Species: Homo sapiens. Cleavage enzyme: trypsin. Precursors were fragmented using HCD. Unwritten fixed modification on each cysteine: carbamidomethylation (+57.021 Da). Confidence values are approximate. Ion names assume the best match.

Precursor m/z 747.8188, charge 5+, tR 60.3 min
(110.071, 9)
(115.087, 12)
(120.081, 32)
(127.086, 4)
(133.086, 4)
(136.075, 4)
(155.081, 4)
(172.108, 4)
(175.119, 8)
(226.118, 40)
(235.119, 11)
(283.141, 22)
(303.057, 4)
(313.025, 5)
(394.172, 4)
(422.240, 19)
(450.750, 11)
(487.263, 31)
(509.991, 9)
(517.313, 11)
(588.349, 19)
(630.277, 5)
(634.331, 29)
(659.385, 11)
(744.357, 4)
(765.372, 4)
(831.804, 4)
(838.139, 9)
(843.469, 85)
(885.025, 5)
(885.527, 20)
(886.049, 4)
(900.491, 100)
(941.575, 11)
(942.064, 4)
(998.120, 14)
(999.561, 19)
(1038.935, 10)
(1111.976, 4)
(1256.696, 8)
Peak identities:
900.491	y9
843.469	y8
226.118	int(PQ)
283.141	int(GPQ)
422.240	y8++
999.561	y10
588.349	y5
998.120	b18++
235.119	b2
941.575	b17++
517.313	y4
450.750	y9++
659.385	y6
110.071	imm H
175.119	y1
885.025	b16++
155.081	int(GP)
127.086	int(GP-CO)
Peptide call: HPSIRNPVSLVVTRLVILGSGEEGPQVGPSAAQTLR 90%
Mods: none
Chemical formula: C163H276N50O50
Monoisotopic mass: 3734.0591 Da
Mass error: -0.4 ppm
Explained intensity: 66%
Bond coverage: 11 of 35
Measured neutral mass: 3734.058 Da
Stretches of unproven order: H1-P2, S3-V16, G19-Q26, P29-S30, Q33-L35